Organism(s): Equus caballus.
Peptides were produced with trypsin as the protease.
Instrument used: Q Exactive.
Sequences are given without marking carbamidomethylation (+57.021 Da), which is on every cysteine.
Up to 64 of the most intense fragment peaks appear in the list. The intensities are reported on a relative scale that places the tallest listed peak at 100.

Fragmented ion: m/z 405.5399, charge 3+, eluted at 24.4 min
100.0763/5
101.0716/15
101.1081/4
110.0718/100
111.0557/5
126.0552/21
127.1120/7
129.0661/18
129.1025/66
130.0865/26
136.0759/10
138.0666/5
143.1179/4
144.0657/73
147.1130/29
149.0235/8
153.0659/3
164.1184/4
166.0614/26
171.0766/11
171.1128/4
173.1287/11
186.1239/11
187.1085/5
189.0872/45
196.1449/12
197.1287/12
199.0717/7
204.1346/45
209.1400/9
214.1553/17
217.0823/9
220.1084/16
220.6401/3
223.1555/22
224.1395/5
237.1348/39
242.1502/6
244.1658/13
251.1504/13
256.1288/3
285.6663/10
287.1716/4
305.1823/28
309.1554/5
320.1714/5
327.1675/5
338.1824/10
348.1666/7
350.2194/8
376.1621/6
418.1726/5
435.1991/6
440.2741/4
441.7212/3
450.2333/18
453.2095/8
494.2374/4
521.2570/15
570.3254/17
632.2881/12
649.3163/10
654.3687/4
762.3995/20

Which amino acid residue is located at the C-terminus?
Lysine (K).

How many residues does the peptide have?
A total of 11 residues.

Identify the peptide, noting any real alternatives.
{"DTVHIQDTTGK": "99%"}

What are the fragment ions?
imm. Q at 101.0716; imm. K at 101.1081; imm. H at 110.0718; y_1-H2O at 129.1025; y_1-NH3 at 130.0865; y_1 at 147.1130; y_2-H2O at 186.1239; y_2-NH3 at 187.1085; a_2 at 189.0872; b_2-H2O at 199.0717; y_2 at 204.1346; int(VH-CO) at 209.1400; int(IQ-CO) at 214.1553; b_2 at 217.0823; int(HI-CO) at 223.1555; int(VH) at 237.1348; int(IQ) at 242.1502; int(HI) at 251.1504; y_3-H2O at 287.1716; y_3 at 305.1823; int(TVH-H2O) at 320.1714; int(TVH) at 338.1824; int(VHI) at 350.2194; b_4-H2O at 435.1991; y_8-NH3++ at 441.7212; y_8++ at 450.2333; b_4 at 453.2095; int(HIQD) at 494.2374; y_5 at 521.2570; y_6-NH3 at 632.2881; y_6 at 649.3163; y_7 at 762.3995